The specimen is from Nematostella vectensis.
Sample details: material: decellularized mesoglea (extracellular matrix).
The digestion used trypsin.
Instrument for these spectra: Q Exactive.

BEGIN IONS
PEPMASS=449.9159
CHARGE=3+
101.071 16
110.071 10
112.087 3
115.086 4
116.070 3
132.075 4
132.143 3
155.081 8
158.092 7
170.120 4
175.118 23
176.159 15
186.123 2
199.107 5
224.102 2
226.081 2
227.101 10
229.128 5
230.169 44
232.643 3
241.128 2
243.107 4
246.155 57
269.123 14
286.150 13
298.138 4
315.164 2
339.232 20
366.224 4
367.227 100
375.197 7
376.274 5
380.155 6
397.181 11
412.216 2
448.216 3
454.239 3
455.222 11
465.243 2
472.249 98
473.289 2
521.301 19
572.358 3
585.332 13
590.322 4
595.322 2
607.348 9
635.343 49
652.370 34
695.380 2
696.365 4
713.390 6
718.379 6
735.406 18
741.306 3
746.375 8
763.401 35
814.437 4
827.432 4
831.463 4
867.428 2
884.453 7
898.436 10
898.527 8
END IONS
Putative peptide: [TMT6plex]-HPGNQLPEAR
Confidence: 99%
Modified residues: a TMT 6/10/11-plex tag on the N-terminus
Calculated mass: 1346.7258 Da
Precursor error: +0.1 ppm
Protein: Coiled-coil domain-containing protein 105 (NEMVEDRAFT_v1g195162, A7T0F2)
Protein's organism: Nematostella vectensis
Precursor neutral mass: 1346.726 Da
Explained peaks: 101.071 = Q immonium, 110.071 = H immonium, 112.087 = R-NH3 immonium, 155.081 = int. PG, 158.092 = y1-NH3+, 175.118 = y1+, 199.107 = int. PE-CO, 227.101 = int. PE, 229.128 = y2-NH3+, 230.169 = cleaved tag, 232.643 = b2++, 243.107 = int. NQ, 246.155 = y2+, 269.123 = int. PGN, 298.138 = int. PEA, 339.232 = a1+, 367.227 = b1+, 375.197 = y3+, 397.181 = int. PGNQ, 454.239 = y4-H2O+, 455.222 = y4-NH3+, 472.249 = y4+, 521.301 = b3+, 585.332 = y5+, 607.348 = a4+, 635.343 = b4+, 695.380 = y6-H2O+, 696.365 = y6-NH3+, 713.390 = y6+, 735.406 = a5+, 746.375 = b5-NH3+, 763.401 = b5+, 827.432 = y7+, 867.428 = y8-NH3+, 884.453 = y8+